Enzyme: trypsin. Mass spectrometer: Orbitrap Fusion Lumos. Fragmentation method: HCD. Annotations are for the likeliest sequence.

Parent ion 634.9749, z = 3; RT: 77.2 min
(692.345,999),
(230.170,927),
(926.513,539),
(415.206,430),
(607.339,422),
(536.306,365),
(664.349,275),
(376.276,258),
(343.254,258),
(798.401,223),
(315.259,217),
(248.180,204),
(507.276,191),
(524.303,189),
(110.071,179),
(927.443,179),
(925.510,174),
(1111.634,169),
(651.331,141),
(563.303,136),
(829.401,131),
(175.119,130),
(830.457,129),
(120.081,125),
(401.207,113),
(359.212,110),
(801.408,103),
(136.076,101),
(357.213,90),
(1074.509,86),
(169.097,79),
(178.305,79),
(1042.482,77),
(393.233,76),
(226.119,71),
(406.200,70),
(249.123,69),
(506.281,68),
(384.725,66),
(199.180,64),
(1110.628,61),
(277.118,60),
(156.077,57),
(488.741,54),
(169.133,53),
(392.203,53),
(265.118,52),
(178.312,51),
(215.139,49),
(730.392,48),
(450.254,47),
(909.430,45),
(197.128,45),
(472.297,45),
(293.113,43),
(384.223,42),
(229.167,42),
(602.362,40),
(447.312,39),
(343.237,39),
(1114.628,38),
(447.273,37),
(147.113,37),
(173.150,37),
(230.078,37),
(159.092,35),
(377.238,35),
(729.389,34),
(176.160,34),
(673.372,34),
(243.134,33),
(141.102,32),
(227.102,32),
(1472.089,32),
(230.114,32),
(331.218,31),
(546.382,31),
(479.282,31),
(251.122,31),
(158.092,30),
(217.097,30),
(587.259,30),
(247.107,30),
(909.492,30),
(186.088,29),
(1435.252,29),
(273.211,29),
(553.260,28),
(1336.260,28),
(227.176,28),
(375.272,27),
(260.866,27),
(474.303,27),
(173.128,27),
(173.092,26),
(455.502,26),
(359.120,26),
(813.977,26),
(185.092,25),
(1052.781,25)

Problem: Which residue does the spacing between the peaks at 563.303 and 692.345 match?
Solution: Difference 129.042, in line with glutamate (E) (residue mass 129.043).

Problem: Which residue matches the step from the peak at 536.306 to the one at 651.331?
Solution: The gap amounts to 115.025; the matching residue is aspartate (D) at residue mass 115.027.

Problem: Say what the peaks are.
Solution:
376.276	y1
536.306	y2
651.331	y3
798.401	y4
927.443	y5
1074.509	y6
359.212	b1
506.281	b2
563.303	b3
692.345	b4
829.401	b5
415.206	b5^2+
488.741	b6^2+
553.260	b7^2+
909.430	y5-H2O
406.200	b5-H2O^2+
331.218	a1
664.349	a4
801.408	a5
110.071	immonium H
120.081	immonium F
230.170	tag ion

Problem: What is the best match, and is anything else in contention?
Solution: [TMT6plex]-EFGEHFEFDC[Carbamidomethyl]K[TMT6plex] [confident]

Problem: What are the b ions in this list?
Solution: b1, b2, b3, b4, b5, b6 and b7.

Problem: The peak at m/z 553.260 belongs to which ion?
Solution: For m/z 553.260, the assignment is b7^2+: the first 7 residues (EFGEHFE), charge 2+.

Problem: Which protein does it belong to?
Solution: Mucin-2 (Muc2, Q80Z19), residues 4222 to 4232; the same sequence is also encoded elsewhere (other genes: 1).

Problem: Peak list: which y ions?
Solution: y1, y2, y3, y4, y5 and y6.